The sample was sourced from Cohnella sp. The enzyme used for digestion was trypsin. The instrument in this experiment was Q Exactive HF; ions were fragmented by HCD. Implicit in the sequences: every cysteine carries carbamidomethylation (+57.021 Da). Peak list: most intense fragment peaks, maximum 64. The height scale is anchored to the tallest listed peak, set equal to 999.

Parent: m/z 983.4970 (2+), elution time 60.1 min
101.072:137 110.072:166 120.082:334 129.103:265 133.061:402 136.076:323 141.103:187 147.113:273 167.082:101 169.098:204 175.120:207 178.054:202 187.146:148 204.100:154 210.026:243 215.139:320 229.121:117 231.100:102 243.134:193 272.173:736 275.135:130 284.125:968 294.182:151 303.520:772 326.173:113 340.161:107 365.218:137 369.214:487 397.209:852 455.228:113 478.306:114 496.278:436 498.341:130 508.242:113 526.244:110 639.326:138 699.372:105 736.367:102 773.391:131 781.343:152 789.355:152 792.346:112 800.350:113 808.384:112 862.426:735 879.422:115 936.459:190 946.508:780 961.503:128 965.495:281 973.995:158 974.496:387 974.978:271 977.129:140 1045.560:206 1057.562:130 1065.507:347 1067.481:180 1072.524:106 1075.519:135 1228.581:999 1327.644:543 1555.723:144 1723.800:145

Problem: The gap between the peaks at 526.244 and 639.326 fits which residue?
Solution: The separation is 113.082, consistent with leucine or isoleucine (L/I) at residue mass 113.084.

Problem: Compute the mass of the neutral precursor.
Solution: A neutral mass of 1964.979 Da follows from (m/z − 1.00728) × 2.

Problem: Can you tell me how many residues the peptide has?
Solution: Number of residues: 17.

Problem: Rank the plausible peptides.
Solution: {"EIPADIVYEDEDVLAFK": "confident"}

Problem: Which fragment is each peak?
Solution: 120.082 immonium F, 129.103 y1-H2O, 136.076 immonium Y, 147.113 y1, 215.139 a2, 243.134 b2, 284.125 int(PAD), 294.182 y2, 365.218 y3, 397.209 int(IPAD), 478.306 y4, 496.278 int(PADIV), 508.242 b5-H2O, 526.244 b5, 639.326 b6, 862.426 y15++, 936.459 y8, 974.496 prec-H2O++, 974.978 prec-NH3++, 1065.507 y9, 1228.581 y10, 1327.644 y11, 1555.723 y13

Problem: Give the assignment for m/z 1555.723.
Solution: m/z 1555.723 is y13: the last 13 residues (DIVYEDEDVLAFK), charge 1+.

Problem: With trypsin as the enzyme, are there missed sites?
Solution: There are none.

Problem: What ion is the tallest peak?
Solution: That's y10 at m/z 1228.581, in other words the last 10 residues (YEDEDVLAFK), charge 1+.

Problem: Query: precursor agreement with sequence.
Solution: Since the calculated m/z is 983.4882, the error works out to +8.9 ppm.